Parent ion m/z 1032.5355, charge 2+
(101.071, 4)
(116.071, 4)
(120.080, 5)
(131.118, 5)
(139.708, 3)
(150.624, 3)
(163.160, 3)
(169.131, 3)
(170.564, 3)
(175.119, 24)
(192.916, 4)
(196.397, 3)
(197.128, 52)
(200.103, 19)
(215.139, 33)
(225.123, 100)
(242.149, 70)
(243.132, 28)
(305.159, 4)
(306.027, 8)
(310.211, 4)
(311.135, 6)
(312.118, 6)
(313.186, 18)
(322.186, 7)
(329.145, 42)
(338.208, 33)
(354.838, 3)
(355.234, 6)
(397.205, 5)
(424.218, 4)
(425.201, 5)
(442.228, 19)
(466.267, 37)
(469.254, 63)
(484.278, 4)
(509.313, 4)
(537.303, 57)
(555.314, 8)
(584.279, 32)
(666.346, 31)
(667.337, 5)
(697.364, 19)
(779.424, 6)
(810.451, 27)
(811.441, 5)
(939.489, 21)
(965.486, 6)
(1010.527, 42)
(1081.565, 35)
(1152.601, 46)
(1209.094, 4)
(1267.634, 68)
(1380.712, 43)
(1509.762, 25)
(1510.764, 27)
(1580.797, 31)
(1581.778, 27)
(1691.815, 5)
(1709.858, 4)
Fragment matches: 175.12 y1 | 322.19 y2 | 469.25 y3 | 584.28 y4 | 697.36 y5 | 810.45 y6 | 939.49 y7 | 1010.53 y8 | 1081.57 y9 | 1152.60 y10 | 1267.63 y11 | 1380.71 y12 | 1509.76 y13 | 1580.80 y14 | 243.13 b2 | 484.28 b4 | 555.31 b5 | 305.16 y2-NH3 | 1691.82 y15-NH3 | 225.12 b2-H2O | 338.21 b3-H2O | 466.27 b4-H2O | 537.30 b5-H2O | 666.35 b6-H2O | 667.34 b6-NH3 | 779.42 b7-H2O | 965.49 b9-H2O | 116.07 a1 | 215.14 a2 | 200.10 internal QA | 242.15 internal IQ | 311.14 internal QAE-H2O | 313.19 internal IQA | 329.15 internal QAE | 442.23 internal IQAE | 101.07 immonium Q | 120.08 immonium F | 1510.76 y13 M+1
Candidate: [Acetyl]-TVIQAEIDAAAELIDFFR
Confidence: 45%
Precursor neutral mass: 2063.056 Da

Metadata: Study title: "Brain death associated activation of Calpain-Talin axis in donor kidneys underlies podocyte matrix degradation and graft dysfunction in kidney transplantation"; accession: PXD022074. The origin of the sample is Homo sapiens. Conditions of this sample: run type: fraction series; material: kidney cortex biopsy, pooled; fraction: gel slice 11. Digestion protease: trypsin. Spectra were acquired on Q Exactive HF.